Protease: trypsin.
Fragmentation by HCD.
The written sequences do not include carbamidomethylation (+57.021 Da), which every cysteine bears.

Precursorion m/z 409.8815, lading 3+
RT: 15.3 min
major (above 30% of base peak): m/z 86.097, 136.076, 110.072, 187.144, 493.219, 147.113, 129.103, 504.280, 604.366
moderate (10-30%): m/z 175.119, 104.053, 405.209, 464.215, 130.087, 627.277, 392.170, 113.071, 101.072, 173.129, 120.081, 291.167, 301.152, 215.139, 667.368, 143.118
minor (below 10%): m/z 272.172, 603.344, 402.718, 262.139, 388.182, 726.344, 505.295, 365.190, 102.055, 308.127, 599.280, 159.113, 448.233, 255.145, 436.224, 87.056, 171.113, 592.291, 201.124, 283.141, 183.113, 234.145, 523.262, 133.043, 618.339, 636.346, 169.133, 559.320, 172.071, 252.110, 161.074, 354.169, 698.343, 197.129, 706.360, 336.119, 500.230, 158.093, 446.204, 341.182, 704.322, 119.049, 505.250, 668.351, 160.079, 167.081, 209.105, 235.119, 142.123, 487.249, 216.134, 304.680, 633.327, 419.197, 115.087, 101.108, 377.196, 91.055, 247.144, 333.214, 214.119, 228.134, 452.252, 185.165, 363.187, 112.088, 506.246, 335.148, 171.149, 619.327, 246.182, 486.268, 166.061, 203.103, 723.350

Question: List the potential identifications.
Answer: LNHASLVTGCR [0.99]

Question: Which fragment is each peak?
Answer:
y_1: 175.119
y_2: 335.148
y_3: 392.170
y_4: 493.219
y_5: 592.291
b_2: 228.134
b_3: 365.190
b_4: 436.224
b_5: 523.262
b_5(2+): 262.139
b_6: 636.346
y_1-NH3: 158.093
b_5-H2O: 505.250
b_6-H2O: 618.339
b_6-NH3: 619.327
immonium L/I: 86.097
immonium N: 87.056
immonium H: 110.072
immonium R-NH3: 112.088
immonium C(cam): 133.043